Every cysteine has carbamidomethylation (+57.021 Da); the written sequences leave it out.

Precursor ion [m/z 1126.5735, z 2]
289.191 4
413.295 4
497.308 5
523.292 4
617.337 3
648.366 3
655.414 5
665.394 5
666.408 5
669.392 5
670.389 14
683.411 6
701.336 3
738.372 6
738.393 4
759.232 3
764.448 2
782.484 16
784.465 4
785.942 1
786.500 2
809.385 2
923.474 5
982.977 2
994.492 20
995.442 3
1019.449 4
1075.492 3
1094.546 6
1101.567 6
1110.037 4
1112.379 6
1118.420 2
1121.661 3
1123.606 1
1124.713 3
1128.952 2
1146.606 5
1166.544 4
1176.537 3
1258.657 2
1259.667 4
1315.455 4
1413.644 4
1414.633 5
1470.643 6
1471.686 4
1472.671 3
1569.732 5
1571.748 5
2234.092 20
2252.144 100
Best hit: IINVGSVVGTM(+15.99)GNAGQTNYAAAK
Reliability: 0.90
Alternatives: none
PTMs: oxidation on M11; Formula: C95H158N28O33S; Theoretical neutral mass: 2251.1267 Da; Error: +2.6 ppm; Matched intensity: 55%; Observed mass: 2251.132 Da
Fragment matches: 289.191 is y3; 497.308 is b5; 523.292 is y5; 655.414 is a7; 665.394 is b7-H2O; 683.411 is b7; 738.372 is y7; 782.484 is b8; 923.474 is y9; 994.492 is y10; 1258.657 is b13; 1413.644 is y14; 1470.643 is y15; 1569.732 is y16; 2252.144 is precursor

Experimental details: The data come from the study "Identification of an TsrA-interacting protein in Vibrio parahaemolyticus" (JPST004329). The study asks how the small protein TsrA represses the type III secretion system 2 regulator VtrB in Vibrio parahaemolyticus. His-tagged TsrA on Ni-NTA beads was incubated with bacterial lysate, and a co-purifying band of about 17 kDa was cut from an SDS-PAGE gel and identified by LC-MS/MS. Conditions of this sample: organism: Vibrio parahaemolyticus; strain: RIMD2210633. The digestion used trypsin.